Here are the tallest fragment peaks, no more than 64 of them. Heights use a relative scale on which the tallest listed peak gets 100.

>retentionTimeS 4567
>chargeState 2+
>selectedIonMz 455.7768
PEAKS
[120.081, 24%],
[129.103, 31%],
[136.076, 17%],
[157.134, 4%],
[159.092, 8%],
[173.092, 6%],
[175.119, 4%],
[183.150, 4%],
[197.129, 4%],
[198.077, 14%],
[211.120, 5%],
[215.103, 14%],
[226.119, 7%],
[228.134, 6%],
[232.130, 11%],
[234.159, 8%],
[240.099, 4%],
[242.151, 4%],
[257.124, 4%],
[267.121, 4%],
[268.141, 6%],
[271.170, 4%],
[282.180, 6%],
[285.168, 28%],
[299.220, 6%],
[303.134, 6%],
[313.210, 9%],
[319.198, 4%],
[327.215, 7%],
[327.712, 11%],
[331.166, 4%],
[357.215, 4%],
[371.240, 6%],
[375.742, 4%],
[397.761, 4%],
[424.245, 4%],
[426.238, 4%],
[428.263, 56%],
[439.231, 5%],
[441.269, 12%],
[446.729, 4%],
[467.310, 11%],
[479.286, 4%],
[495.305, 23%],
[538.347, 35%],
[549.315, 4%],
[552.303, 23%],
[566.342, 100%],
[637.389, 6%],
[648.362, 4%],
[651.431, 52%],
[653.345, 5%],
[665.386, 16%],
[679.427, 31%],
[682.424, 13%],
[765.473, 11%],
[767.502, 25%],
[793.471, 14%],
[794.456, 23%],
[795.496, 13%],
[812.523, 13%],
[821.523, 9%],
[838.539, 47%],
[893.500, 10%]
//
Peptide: RQPLALNV, weak, 50% / RQPIALNV, weak, 50%
The I/L forms fit the peaks equally well.
Precursor neutral mass: 909.539 Da
Marked peaks for the first candidate: y2-NH3 215.10; y2 232.13; b2-NH3 268.14; PLA internal 282.18; b2 285.17; a4 467.31; b4 495.31; a5 538.35; b5-NH3 549.32; b5 566.34; a6 651.43; b6 679.43; a7 765.47; b7 793.47

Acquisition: The specimen is from Homo sapiens. Proteolytic digestion was not part of the sample preparation. Data acquired on orbitrap.